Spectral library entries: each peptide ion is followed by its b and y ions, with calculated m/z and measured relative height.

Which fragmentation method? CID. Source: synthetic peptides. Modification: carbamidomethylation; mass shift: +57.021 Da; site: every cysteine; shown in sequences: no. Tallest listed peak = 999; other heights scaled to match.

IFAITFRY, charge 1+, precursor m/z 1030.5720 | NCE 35
- mz 849.498 relInt 999 annotation b7
- mz 332.197 relInt 160 annotation b3
- mz 770.420 relInt 80 annotation y6
- mz 485.251 relInt 70 annotation y3
- mz 693.397 relInt 70 annotation b6
- mz 546.329 relInt 60 annotation b5
- mz 586.298 relInt 60 annotation y4
- mz 699.382 relInt 60 annotation y5
- mz 917.488 relInt 50 annotation y7
- mz 445.281 relInt 40 annotation b4
- mz 338.182 relInt 20 annotation y2

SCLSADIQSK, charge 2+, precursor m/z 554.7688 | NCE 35
- mz 748.384 relInt 999 annotation y7
- mz 861.468 relInt 889 annotation y8
- mz 248.070 relInt 380 annotation b2
- mz 361.154 relInt 260 annotation b3
- mz 661.352 relInt 250 annotation y6
- mz 590.314 relInt 200 annotation y5
- mz 448.186 relInt 110 annotation b4
- mz 362.203 relInt 100 annotation y3
- mz 475.287 relInt 90 annotation y4
- mz 875.393 relInt 80 annotation b8
- mz 234.145 relInt 60 annotation y2
- mz 634.250 relInt 60 annotation b6
- mz 747.334 relInt 60 annotation b7
- mz 519.223 relInt 50 annotation b5
- mz 511.253 relInt 40 annotation y9^2+
- mz 962.425 relInt 30 annotation b9
- mz 431.237 relInt 20 annotation y8^2+

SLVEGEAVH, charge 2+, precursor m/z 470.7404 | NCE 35
- mz 740.357 relInt 999 annotation y7
- mz 370.682 relInt 799 annotation y7^2+
- mz 641.289 relInt 749 annotation y6
- mz 201.123 relInt 599 annotation b2
- mz 512.246 relInt 509 annotation y5
- mz 300.192 relInt 310 annotation b3
- mz 429.234 relInt 310 annotation b4
- mz 427.224 relInt 190 annotation y8^2+
- mz 255.145 relInt 170 annotation y2
- mz 455.225 relInt 120 annotation y4
- mz 326.182 relInt 70 annotation y3
- mz 615.298 relInt 70 annotation b6
- mz 686.336 relInt 40 annotation b7
- mz 156.077 relInt 30 annotation y1
- mz 785.404 relInt 30 annotation b8
- mz 486.256 relInt 20 annotation b5
- mz 228.116 relInt 10 annotation y4^2+

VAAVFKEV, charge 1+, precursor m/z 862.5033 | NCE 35
- mz 745.424 relInt 999 annotation b7
- mz 488.287 relInt 230 annotation b5
- mz 522.292 relInt 200 annotation y4
- mz 616.382 relInt 150 annotation b6
- mz 375.224 relInt 110 annotation y3
- mz 692.398 relInt 100 annotation y6
- mz 621.361 relInt 70 annotation y5
- mz 341.218 relInt 50 annotation b4
- mz 763.435 relInt 50 annotation y7

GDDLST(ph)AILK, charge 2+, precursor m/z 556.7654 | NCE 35
- mz 712.364 relInt 999 annotation y6
- mz 528.255 relInt 420 annotation y9^2+
- mz 470.741 relInt 400 annotation y8^2+
- mz 373.281 relInt 380 annotation y3
- mz 260.197 relInt 350 annotation y2
- mz 401.167 relInt 290 annotation b4
- mz 966.418 relInt 290 annotation b9
- mz 288.083 relInt 280 annotation b3
- mz 625.332 relInt 260 annotation y5
- mz 825.448 relInt 160 annotation y7
- mz 853.334 relInt 150 annotation b8
- mz 444.318 relInt 140 annotation y4
- mz 488.199 relInt 140 annotation b5
- mz 940.475 relInt 120 annotation y8
- mz 356.686 relInt 90 annotation y6^2+
- mz 740.250 relInt 90 annotation b7
- mz 173.056 relInt 60 annotation b2
- mz 669.213 relInt 40 annotation b6
- mz 413.228 relInt 30 annotation y7^2+
- mz 313.170 relInt 20 annotation y5^2+

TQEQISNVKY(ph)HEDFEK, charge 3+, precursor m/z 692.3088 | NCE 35
- mz 923.406 relInt 999 annotation y14^2+
- mz 738.314 relInt 300 annotation y11^2+
- mz 794.856 relInt 250 annotation y12^2+
- mz 826.851 relInt 200 annotation b13^2+
- mz 964.907 relInt 170 annotation b15^2+
- mz 858.885 relInt 130 annotation y13^2+
- mz 230.114 relInt 90 annotation b2
- mz 423.224 relInt 90 annotation y3
- mz 637.776 relInt 60 annotation y9^2+
- mz 667.293 relInt 60 annotation y5
- mz 804.352 relInt 60 annotation y6
- mz 359.156 relInt 50 annotation b3
- mz 487.215 relInt 50 annotation b4
- mz 588.242 relInt 50 annotation y8^2+
- mz 600.299 relInt 50 annotation b5
- mz 538.251 relInt 40 annotation y4
- mz 801.374 relInt 40 annotation b7
- mz 900.442 relInt 40 annotation b8
- mz 524.195 relInt 30 annotation y7^2+
- mz 636.287 relInt 30 annotation b10^2+
- mz 1047.382 relInt 30 annotation y7
- mz 212.116 relInt 20 annotation y3^2+
- mz 276.155 relInt 20 annotation y2
- mz 769.338 relInt 20 annotation b12^2+
- mz 1175.477 relInt 20 annotation y8
- mz 402.680 relInt 10 annotation y6^2+

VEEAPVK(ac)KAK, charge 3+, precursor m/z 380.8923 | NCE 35
- mz 456.779 relInt 999 annotation y8^2+
- mz 521.301 relInt 619 annotation y9^2+
- mz 229.118 relInt 230 annotation b2
- mz 356.739 relInt 110 annotation y6^2+
- mz 392.258 relInt 110 annotation y7^2+
- mz 516.350 relInt 30 annotation y4
- mz 358.161 relInt 20 annotation b3
- mz 429.198 relInt 20 annotation b4
- mz 526.251 relInt 20 annotation b5
- mz 712.472 relInt 20 annotation y6
- mz 218.150 relInt 10 annotation y2
- mz 346.245 relInt 10 annotation y3
- mz 497.782 relInt 10 annotation b9^2+

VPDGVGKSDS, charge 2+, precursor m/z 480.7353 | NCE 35
- mz 431.201 relInt 999 annotation y9^2+
- mz 764.342 relInt 150 annotation y8
- mz 428.214 relInt 110 annotation b9^2+
- mz 649.315 relInt 100 annotation y7
- mz 327.184 relInt 80 annotation b7^2+
- mz 312.155 relInt 70 annotation b3
- mz 468.245 relInt 60 annotation b5
- mz 493.225 relInt 60 annotation y5
- mz 861.395 relInt 50 annotation y9
- mz 436.204 relInt 40 annotation y4
- mz 197.128 relInt 30 annotation b2
- mz 592.294 relInt 30 annotation y6
- mz 653.362 relInt 30 annotation b7
- mz 369.177 relInt 20 annotation b4
- mz 370.701 relInt 20 annotation b8^2+
- mz 382.675 relInt 20 annotation y8^2+

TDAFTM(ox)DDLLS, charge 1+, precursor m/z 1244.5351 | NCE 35
- mz 1139.493 relInt 999 annotation b10
- mz 1026.408 relInt 370 annotation b9
- mz 810.355 relInt 80 annotation y7
- mz 913.324 relInt 80 annotation b8
- mz 798.297 relInt 30 annotation b7
- mz 683.271 relInt 20 annotation b6
- mz 957.423 relInt 20 annotation y8
- mz 1028.460 relInt 20 annotation y9

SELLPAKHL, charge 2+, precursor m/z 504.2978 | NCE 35
- mz 565.346 relInt 999 annotation y5
- mz 330.166 relInt 569 annotation b3
- mz 217.082 relInt 290 annotation b2
- mz 678.430 relInt 200 annotation y6
- mz 443.250 relInt 140 annotation b4
- mz 396.261 relInt 110 annotation y7^2+
- mz 791.514 relInt 110 annotation y7
- mz 269.161 relInt 100 annotation y2
- mz 283.176 relInt 80 annotation y5^2+
- mz 397.256 relInt 80 annotation y3
- mz 438.751 relInt 80 annotation b8^2+
- mz 339.719 relInt 30 annotation y6^2+
- mz 460.782 relInt 20 annotation y8^2+
- mz 468.293 relInt 20 annotation y4

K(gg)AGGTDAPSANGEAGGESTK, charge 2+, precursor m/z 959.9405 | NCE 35
- mz 1204.544 relInt 999 annotation y13
- mz 1275.581 relInt 569 annotation y14
- mz 644.300 relInt 390 annotation b6
- mz 715.337 relInt 370 annotation b7
- mz 649.315 relInt 210 annotation y7
- mz 1605.699 relInt 180 annotation y18
- mz 835.379 relInt 160 annotation y9
- mz 578.278 relInt 130 annotation y6
- mz 949.422 relInt 120 annotation y10
- mz 1390.608 relInt 120 annotation y15
- mz 1107.491 relInt 110 annotation y12
- mz 1270.566 relInt 90 annotation b13
- mz 1020.459 relInt 80 annotation y11
- mz 1341.603 relInt 70 annotation b14
- mz 314.182 relInt 60 annotation b2
- mz 899.422 relInt 60 annotation b9
- mz 1084.502 relInt 50 annotation b11
- mz 1584.688 relInt 50 annotation b17
- mz 836.364 relInt 40 annotation b18^2+
- mz 1491.656 relInt 40 annotation y16
- mz 1548.677 relInt 40 annotation y17
- mz 335.193 relInt 30 annotation y3
- mz 521.257 relInt 30 annotation y5
- mz 529.273 relInt 30 annotation b5
- mz 803.353 relInt 30 annotation y18^2+
- mz 812.390 relInt 30 annotation b8
- mz 970.459 relInt 30 annotation b10
- mz 1398.624 relInt 30 annotation b15
- mz 1676.736 relInt 30 annotation y19
- mz 371.204 relInt 20 annotation b3
- mz 428.225 relInt 20 annotation b4
- mz 510.733 relInt 20 annotation y11^2+
- mz 778.358 relInt 20 annotation y8
- mz 1141.523 relInt 20 annotation b12
- mz 464.235 relInt 10 annotation y4
- mz 1671.720 relInt 10 annotation b18

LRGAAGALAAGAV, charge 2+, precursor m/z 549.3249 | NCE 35
- mz 490.785 relInt 999 annotation b12^2+
- mz 455.267 relInt 420 annotation b11^2+
- mz 852.505 relInt 170 annotation b10
- mz 781.468 relInt 150 annotation b9
- mz 388.219 relInt 120 annotation y5
- mz 710.431 relInt 120 annotation b8
- mz 501.303 relInt 110 annotation y6
- mz 526.310 relInt 90 annotation b6
- mz 909.526 relInt 90 annotation b11
- mz 469.288 relInt 70 annotation b5
- mz 597.347 relInt 70 annotation b7
- mz 317.182 relInt 60 annotation y4
- mz 398.251 relInt 60 annotation b4
- mz 426.756 relInt 60 annotation b10^2+
- mz 700.399 relInt 50 annotation y9
- mz 391.238 relInt 40 annotation b9^2+
- mz 246.145 relInt 30 annotation y3
- mz 492.783 relInt 30 annotation y12^2+
- mz 980.564 relInt 30 annotation b12
- mz 270.192 relInt 20 annotation b2
- mz 355.719 relInt 20 annotation b8^2+
- mz 828.457 relInt 20 annotation y11
- mz 189.123 relInt 10 annotation y2